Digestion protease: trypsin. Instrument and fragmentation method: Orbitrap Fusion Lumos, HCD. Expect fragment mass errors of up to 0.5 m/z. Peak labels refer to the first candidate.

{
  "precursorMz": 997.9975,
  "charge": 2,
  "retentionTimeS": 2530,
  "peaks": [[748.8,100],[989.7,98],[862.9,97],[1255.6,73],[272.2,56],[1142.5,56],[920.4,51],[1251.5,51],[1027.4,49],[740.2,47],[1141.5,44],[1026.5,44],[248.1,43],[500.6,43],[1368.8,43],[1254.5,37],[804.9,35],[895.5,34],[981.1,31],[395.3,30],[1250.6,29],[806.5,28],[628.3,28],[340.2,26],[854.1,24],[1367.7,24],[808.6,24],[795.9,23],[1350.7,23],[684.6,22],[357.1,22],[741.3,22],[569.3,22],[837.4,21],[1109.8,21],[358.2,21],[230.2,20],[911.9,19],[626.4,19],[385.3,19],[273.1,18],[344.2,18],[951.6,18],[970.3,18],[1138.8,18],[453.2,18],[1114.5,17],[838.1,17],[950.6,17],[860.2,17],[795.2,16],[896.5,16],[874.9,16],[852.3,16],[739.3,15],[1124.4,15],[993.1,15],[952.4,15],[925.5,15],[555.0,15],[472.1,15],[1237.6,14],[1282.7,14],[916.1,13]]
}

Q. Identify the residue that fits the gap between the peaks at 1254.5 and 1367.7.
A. Between the peaks lies a gap of 113.2, matching leucine or isoleucine (L/I), for which the residue mass is 113.1.

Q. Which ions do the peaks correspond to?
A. [(748.8, "y12^2"), (862.9, "y14^2"), (272.2, "b3"), (920.4, "y15^2"), (1141.5, "y9"), (1026.5, "y8"), (248.1, "y2"), (1254.5, "y10"), (895.5, "y7"), (395.3, "y3"), (628.3, "b6"), (1367.7, "y11"), (808.6, "y6"), (1350.7, "y11-17"), (684.6, "y11^2"), (357.1, "a4"), (837.4, "b8-17"), (230.2, "y2-18"), (385.3, "b4"), (896.5, "y7 13C"), (1124.4, "y9-17"), (1237.6, "y10-17")]

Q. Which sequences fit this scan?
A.
#1 GVDLDQLLDMSREQFTK, probability 0.99